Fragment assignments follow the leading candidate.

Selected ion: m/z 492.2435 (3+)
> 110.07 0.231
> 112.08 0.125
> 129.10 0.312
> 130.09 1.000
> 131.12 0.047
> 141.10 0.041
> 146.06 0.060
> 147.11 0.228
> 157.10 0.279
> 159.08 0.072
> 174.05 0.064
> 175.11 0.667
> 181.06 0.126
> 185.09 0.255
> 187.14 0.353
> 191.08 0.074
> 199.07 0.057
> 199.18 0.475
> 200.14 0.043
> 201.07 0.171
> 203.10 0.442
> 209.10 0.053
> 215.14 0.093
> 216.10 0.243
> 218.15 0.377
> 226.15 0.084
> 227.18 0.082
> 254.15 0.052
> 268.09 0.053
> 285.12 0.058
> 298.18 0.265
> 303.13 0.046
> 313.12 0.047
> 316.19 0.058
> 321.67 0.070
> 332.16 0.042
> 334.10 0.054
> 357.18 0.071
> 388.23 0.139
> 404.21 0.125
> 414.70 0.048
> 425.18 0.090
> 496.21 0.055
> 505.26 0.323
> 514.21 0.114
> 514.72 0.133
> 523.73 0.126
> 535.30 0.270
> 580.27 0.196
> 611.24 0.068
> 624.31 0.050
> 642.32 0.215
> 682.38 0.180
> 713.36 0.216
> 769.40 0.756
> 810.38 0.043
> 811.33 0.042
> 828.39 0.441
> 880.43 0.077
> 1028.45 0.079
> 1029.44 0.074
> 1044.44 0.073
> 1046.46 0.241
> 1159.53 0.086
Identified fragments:
* 110.07 = immonium H
* 129.10 = y(1)-H2O
* 130.09 = y(1)-NH3
* 147.11 = y(1)
* 159.08 = int TG
* 175.11 = a(2)
* 185.09 = b(2)-H2O
* 187.14 = int TI-CO
* 199.18 = int II-CO
* 200.14 = y(2)-H2O
* 203.10 = b(2)
* 209.10 = int AH
* 215.14 = int TI
* 218.15 = y(2)
* 227.18 = int II
* 298.18 = b(3)-H2O
* 316.19 = b(3)
* 321.67 = y(6)²⁺
* 332.16 = int IW[+31.9898]
* 334.10 = int W[+31.9898]D
* 357.18 = y(7)²⁺
* 404.21 = y(4)
* 414.70 = y(8)²⁺
* 425.18 = int DAHT
* 505.26 = y(5)
* 523.73 = y(9)²⁺
* 580.27 = y(10)²⁺
* 624.31 = y(6)-H2O
* 642.32 = y(6)
* 713.36 = y(7)
* 810.38 = y(8)-H2O
* 828.39 = y(8)
* 1028.45 = y(9)-H2O
* 1046.46 = y(9)
* 1159.53 = y(10)
Best hit: TTIIW[+31.9898]DAHTGEAK [good, 90%]
Theoretical neutral mass: 1473.7100 Da | Precursor error: -0.9 ppm | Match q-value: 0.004 | Observed mass: 1473.709 Da | Order not shown by the fragments: G10-E11

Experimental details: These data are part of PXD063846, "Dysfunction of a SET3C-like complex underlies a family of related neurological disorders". Organism: Mus musculus. Sample conditions: strain: Flp-In T-REx 293; material: cells; genotype: TBLR1 knockout; treatment: bait: wild-type TBLR1-mCherry. Cleavage enzyme: trypsin. Fragmentation = HCD.